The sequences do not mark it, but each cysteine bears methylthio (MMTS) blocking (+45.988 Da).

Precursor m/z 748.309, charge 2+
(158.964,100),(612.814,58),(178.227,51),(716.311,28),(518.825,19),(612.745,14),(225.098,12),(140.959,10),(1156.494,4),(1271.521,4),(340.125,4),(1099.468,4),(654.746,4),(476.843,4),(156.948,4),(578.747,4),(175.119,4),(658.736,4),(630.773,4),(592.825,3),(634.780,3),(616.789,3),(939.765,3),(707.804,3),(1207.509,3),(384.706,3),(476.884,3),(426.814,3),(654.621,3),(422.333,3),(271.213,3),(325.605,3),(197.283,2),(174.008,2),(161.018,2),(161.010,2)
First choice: SHDGPGGNM[+15.9949]GGSGGHR
Confidence: 90%
PTMs: oxidation on M9 | Calculated monoisotopic mass: 1494.6018 Da | Intensity explained: 17% | Backbone bonds with an ion: 4 of 15 | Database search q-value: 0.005 | Species: Mus musculus | Neutral mass: 1494.603 Da | Order taken from the database: S1-H2, P5-H15
Explained peaks: 175.119 [y1] | 1099.468 [y12] | 1156.494 [y13] | 578.747 [y13²⁺] | 1271.521 [y14] | 225.098 [b2] | 340.125 [b3] | 716.311 [precursor-CH4SO²⁺]

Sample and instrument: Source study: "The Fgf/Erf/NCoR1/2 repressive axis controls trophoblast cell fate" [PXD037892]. The sample analysed here came from Mus musculus. Experimental condition: strain: TSGFP trophoblast stem cell line; material: trophoblast stem cells; genotype: Tbl1x-3xFlag overexpression; treatment: PD0325901; dose: 3 µM; extract: anti-FLAG co-immunoprecipitation of nuclear extract, on-bead digest; method: Orbitrap Fusion Lumos. Digest: trypsin. Fragmentation type: HCD.